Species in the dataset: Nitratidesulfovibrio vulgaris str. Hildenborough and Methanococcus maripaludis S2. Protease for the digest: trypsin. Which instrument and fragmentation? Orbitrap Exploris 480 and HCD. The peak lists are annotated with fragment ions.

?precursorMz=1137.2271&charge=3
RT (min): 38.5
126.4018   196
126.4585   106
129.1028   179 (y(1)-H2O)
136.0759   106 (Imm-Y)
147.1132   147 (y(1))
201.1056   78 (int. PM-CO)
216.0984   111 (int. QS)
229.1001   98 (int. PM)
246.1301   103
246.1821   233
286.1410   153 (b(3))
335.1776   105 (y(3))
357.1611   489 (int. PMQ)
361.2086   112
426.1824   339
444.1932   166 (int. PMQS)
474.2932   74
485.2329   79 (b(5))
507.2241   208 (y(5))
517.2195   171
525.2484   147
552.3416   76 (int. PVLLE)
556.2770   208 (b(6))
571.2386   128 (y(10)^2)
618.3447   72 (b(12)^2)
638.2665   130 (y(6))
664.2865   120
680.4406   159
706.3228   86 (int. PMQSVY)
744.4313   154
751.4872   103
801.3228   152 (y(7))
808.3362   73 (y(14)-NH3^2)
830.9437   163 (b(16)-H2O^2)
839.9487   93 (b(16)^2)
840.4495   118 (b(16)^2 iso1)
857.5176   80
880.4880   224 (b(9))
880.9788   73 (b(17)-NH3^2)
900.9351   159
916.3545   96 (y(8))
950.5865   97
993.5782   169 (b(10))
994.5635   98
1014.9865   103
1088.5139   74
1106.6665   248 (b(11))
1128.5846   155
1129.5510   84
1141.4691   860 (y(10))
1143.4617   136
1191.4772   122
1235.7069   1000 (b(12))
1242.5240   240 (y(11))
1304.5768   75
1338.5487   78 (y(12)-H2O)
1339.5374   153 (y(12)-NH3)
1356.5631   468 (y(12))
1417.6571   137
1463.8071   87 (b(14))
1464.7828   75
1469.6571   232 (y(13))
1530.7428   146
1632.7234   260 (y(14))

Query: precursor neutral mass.
First m/z − 1.00728, then × 3: 3408.659 Da.

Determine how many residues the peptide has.
It contains 31 residues.

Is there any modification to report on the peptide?
None.

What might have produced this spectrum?
DAVAQAKPVLLEPMQSVYINTPQDYMGDGMK [very high]

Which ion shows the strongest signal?
Peak m/z 1235.7069 -> b(12): the first 12 residues (DAVAQAKPVLLE), charge 1+.

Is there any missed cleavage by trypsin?
No site was missed.

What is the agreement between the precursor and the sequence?
The expected m/z is 1137.2207, making the error +5.6 ppm.